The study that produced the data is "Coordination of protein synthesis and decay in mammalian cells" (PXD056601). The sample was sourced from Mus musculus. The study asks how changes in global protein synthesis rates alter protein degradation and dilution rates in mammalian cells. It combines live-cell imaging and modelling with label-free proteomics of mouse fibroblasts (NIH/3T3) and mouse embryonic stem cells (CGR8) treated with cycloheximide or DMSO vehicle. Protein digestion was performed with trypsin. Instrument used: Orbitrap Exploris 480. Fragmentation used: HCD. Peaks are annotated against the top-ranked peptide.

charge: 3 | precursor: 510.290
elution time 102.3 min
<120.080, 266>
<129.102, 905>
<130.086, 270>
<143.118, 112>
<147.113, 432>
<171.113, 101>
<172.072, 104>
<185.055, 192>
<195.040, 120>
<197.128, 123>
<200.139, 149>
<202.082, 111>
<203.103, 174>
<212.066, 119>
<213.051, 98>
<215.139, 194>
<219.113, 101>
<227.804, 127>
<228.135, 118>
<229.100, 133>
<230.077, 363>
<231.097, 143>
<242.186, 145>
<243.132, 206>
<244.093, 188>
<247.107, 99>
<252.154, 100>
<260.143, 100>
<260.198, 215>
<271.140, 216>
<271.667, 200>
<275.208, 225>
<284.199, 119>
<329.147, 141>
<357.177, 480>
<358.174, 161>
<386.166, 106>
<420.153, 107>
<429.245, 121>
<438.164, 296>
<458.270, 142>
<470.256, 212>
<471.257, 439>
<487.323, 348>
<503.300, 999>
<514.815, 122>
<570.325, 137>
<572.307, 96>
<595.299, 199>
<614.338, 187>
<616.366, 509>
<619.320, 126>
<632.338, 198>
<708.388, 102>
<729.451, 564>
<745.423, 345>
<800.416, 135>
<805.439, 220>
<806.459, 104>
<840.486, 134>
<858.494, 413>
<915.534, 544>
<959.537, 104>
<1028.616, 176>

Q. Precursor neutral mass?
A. 1527.848 Da, found by subtracting 1.00728 from the m/z and multiplying the difference by 3.

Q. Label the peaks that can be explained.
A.
147.113: y1 +K
260.198: y2 +I
487.323: y4 +NL
616.366: y5 +E
729.451: y6 +L
858.494: y7 +E
959.537: y8 +T
708.388: y12^2
242.186: b2 +IK
471.257: b4 +ND
570.325: b5 +V
800.416: b7 +TE
129.102: y1-H2O
130.086: y1-NH3
840.486: y7-H2O
329.147: NDV internal
357.177: LEN internal
358.174: KND internal

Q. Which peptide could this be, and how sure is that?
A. {"IKNDVTELENLIK": 0.99}
Looks chimeric with: DNNGVIGLLEPMKK/3 at m/z 509.95, with b2 230.077, y2 275.208, y4 503.300, y6 745.423, y8 915.534, y9 1028.616